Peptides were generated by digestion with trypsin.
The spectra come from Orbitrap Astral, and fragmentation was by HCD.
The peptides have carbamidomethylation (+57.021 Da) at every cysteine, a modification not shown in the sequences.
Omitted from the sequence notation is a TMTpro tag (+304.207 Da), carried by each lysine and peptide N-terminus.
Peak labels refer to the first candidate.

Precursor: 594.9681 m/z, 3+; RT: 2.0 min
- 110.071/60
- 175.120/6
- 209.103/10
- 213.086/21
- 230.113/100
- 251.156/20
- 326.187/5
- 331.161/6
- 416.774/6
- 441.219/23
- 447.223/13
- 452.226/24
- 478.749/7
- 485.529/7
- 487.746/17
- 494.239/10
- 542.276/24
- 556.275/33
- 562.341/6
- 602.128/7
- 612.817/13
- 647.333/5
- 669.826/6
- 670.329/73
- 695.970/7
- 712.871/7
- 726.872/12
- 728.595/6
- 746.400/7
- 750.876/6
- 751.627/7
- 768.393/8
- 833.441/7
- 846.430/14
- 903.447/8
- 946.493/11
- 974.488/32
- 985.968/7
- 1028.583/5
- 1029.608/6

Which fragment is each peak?
230.113,y2
331.161,y3
846.430,b5
903.447,b6
452.226,b6^2
974.488,b7
487.746,b7^2
556.275,b8^2
612.817,b9^2
670.329,b10^2
726.872,b11^2
213.086,y2-NH3
768.393,b12-H2O^2
946.493,a7
209.103,int AH
110.071,imm H

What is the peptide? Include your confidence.
SHTSEGAHLDITPN [very high, 99%]

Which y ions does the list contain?
y2 and y3.

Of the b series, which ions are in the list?
b5, b6, b7, b8, b9, b10 and b11.

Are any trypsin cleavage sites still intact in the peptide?
No site was missed.